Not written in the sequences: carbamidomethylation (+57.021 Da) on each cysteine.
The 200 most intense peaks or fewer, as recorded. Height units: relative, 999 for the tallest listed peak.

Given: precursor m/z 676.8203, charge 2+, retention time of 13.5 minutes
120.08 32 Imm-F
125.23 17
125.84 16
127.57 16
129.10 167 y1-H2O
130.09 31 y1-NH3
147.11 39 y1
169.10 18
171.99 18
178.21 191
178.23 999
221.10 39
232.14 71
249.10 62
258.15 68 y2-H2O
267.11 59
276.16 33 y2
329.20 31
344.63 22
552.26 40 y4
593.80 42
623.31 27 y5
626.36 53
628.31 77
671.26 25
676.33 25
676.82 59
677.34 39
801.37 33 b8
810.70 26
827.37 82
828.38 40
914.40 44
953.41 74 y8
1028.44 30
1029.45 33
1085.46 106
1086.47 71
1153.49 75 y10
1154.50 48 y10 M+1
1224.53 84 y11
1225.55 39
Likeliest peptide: KAAESQDAFEEK
P(correct): 99%
Mods: none
Formula: C57H89N15O23
Matched intensity: 24%
Backbone bonds with an ion: 7 of 11
Measured neutral mass: 1351.626 Da
Residues the ladder does not order: A3-E4, S5-D7, F9-E10
Further peaks fit a co-eluting peptide: EHGNSPGYYDGR [z=2] - 232.14: y2, 267.11: b2, 827.37: y7, 914.40: y8, 1028.44: y9, 1085.46: y10

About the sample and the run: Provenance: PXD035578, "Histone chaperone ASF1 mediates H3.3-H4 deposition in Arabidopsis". The sample under study is from Arabidopsis thaliana. The protease used was trypsin. How were the ions fragmented? By HCD.